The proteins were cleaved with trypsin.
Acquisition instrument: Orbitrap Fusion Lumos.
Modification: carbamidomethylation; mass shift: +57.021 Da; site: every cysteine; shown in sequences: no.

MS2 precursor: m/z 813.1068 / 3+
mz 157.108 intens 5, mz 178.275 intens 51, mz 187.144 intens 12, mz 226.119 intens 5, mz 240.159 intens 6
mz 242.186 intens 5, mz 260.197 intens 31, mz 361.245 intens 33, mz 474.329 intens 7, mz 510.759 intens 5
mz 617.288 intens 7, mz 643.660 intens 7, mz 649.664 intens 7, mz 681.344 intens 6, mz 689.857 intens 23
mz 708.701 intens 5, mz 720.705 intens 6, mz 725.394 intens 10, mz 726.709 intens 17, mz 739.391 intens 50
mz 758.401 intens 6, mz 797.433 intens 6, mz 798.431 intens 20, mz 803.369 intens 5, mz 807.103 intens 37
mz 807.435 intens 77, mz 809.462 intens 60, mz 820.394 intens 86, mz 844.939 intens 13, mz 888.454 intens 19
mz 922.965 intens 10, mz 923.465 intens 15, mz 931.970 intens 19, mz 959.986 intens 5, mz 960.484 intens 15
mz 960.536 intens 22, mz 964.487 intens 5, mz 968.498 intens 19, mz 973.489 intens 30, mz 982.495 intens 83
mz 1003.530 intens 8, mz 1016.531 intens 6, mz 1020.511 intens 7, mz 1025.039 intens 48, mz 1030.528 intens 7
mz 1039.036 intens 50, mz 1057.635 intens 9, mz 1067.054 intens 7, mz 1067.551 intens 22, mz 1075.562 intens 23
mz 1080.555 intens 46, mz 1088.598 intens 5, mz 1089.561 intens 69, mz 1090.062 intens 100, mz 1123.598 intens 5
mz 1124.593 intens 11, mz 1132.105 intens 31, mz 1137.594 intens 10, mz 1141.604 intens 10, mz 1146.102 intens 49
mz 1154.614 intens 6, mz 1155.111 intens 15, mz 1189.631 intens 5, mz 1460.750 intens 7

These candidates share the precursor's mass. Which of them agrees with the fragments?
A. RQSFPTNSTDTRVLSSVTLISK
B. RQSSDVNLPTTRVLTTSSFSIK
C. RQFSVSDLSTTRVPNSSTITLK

Final answer: C, RQFSVSDLSTTRVPNSSTITLK. Number of matched b and y ions: 1 for A, 3 for B and 17 for C.

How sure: 99%
Peak identities:
* 260.20 = y2
* 361.25 = y3
* 474.33 = y4
* 960.54 = y9
* 809.46 = y15 2+
* 820.39 = b7
* 1020.51 = b9
* 510.76 = b9 2+
* 689.86 = b12 2+
* 739.39 = b13 2+
* 844.94 = b15 2+
* 888.45 = b16 2+
* 931.97 = b17 2+
* 982.50 = b18 2+
* 1039.04 = b19 2+
* 1089.56 = b20 2+
* 1146.10 = b21 2+
* 242.19 = y2-H2O
* 1132.11 = y21-H2O 2+
* 803.37 = b7-NH3
* 681.34 = b12-NH3 2+
* 1460.75 = b13-NH3
* 922.97 = b17-H2O 2+
* 923.47 = b17-NH3 2+
* 973.49 = b18-H2O 2+
* 1030.53 = b19-NH3 2+
* 1080.56 = b20-H2O 2+
* 1137.59 = b21-NH3 2+
* 807.10 = prec-H2O 3+
* 807.44 = prec-NH3 3+
* 1090.06 = b20 2+ 13C